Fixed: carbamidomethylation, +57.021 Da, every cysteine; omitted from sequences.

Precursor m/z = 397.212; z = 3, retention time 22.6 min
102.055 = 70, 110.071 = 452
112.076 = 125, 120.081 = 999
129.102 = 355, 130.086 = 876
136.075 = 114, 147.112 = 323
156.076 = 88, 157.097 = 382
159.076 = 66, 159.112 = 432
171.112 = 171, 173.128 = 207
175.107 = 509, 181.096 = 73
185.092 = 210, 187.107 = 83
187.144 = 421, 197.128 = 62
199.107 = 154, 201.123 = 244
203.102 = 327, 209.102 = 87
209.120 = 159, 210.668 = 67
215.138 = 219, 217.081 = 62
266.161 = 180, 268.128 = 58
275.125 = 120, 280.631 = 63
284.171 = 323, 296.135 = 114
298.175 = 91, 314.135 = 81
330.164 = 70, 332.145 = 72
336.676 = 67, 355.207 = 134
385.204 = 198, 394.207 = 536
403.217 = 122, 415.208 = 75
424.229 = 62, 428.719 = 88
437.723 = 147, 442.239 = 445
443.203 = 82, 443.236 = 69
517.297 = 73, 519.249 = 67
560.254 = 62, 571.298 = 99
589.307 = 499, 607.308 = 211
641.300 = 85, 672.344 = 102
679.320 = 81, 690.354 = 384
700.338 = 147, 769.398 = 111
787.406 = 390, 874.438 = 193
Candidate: TTLSPTFSAHK
Estimated probability: 0.50
Alternative assignments: TTISPTFSAHK [0.50]
Leucine and isoleucine cannot be told apart here.
Observed mass: 1188.614 Da
Explained peaks for the leading candidate: 147.11 -> y1+; 284.17 -> y2+; 355.21 -> y3+; 442.24 -> y4+; 589.31 -> y5+; 690.35 -> y6+; 787.41 -> y7+; 394.21 -> y7++; 874.44 -> y8+; 437.72 -> y8++; 203.10 -> b2+; 403.22 -> b4+; 129.10 -> y1-H2O+; 130.09 -> y1-NH3+; 266.16 -> y2-H2O+; 424.23 -> y4-H2O+; 571.30 -> y5-H2O+; 672.34 -> y6-H2O+; 336.68 -> y6-H2O++; 769.40 -> y7-H2O+; 428.72 -> y8-H2O++; 185.09 -> b2-H2O+; 298.18 -> b3-H2O+; 385.20 -> b4-H2O+; 175.11 -> a2+; 159.08 -> internal-SA; 171.11 -> internal-PT-CO; 173.13 -> internal-LS-CO; 181.10 -> internal-PT-H2O; 187.14 -> internal-TL-CO; 197.13 -> internal-TL-H2O; 199.11 -> internal-PT; 201.12 -> internal-LS; 209.10 -> internal-AH; 215.14 -> internal-TL; 296.14 -> internal-SAH; 443.20 -> internal-FSAH; 641.30 -> internal-PTFSAH; 110.07 -> imm. H; 120.08 -> imm. F

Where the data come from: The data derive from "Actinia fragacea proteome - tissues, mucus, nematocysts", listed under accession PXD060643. The sample analysed here came from Actinia fragacea. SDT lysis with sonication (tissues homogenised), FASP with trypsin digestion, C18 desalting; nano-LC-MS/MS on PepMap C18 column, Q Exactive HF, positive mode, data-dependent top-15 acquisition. Recorded for this sample: material: nematocysts; extract: SDT buffer protein extract, trypsin digest. The digestion used trypsin. The mass spectrometer was Q Exactive HF.